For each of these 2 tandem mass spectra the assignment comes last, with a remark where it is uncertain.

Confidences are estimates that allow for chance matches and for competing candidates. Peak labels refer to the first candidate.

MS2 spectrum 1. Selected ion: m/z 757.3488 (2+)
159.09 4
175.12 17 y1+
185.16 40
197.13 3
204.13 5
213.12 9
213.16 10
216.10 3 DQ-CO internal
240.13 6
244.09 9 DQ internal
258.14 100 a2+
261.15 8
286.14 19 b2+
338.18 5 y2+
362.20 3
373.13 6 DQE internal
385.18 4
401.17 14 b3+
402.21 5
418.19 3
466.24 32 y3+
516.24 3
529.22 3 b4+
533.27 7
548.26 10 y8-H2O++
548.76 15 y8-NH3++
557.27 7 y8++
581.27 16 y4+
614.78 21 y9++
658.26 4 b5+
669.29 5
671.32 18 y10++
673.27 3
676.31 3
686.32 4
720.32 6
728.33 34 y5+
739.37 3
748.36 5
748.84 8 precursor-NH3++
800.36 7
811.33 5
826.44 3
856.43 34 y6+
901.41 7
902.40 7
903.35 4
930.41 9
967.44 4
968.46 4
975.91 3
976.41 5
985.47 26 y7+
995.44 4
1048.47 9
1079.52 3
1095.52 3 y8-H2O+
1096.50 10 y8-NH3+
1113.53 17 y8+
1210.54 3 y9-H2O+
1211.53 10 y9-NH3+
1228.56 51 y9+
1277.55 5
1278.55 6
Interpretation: D[Carbamidomethyl]IDQEKFDQYR (weak) or [Carbamidomethyl]-DIDQEKFDQYR (weak)
The peaks do not settle the modification site.
Protein: Protein fucoxanthin chlorophyll a/c protein (PTTT1_LOCUS22645, A0A8J9S671)

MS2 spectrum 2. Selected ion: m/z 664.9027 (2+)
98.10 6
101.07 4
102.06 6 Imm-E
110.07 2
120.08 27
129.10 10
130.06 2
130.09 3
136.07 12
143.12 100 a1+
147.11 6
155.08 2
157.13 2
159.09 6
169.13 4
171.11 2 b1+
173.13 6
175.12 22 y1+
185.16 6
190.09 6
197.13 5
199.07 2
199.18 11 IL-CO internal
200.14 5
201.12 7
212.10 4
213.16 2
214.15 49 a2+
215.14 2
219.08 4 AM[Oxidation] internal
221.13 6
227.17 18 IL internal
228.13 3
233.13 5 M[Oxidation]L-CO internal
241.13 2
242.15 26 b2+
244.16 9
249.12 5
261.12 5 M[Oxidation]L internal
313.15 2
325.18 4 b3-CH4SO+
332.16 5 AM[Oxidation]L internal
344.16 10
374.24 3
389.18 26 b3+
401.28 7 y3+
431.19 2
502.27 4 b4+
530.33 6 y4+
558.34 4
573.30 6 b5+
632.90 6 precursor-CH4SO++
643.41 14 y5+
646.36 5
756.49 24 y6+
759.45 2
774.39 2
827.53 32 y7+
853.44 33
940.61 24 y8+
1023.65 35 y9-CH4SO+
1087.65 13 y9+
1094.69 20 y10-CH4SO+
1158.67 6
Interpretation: [Carbamidomethyl]-LAM[Oxidation]LAILELLR (strong)
Molecular formula: C60H109N15O16S
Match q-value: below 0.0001
Protein: Protein fucoxanthin chlorophyll a/c protein (PTTT1_LOCUS22645, A0A8J9S671)

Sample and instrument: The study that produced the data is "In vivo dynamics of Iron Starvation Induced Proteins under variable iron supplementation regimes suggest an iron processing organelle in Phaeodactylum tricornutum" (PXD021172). Sample organism: Phaeodactylum tricornutum. Cells grown in Mf medium, then 3 days iron-deficient ± 1 µM Ga(III)-DFCH; sonication with digitonin, acetone precipitation, trypsin digestion, ZipTip desalting; nanoLC C18 50 cm, 2 h gradient, Q Exactive Plus, HCD Top20 DDA. Conditions of this sample: material: cells. Protease used: trypsin. The instrument in this experiment was Q Exactive Plus.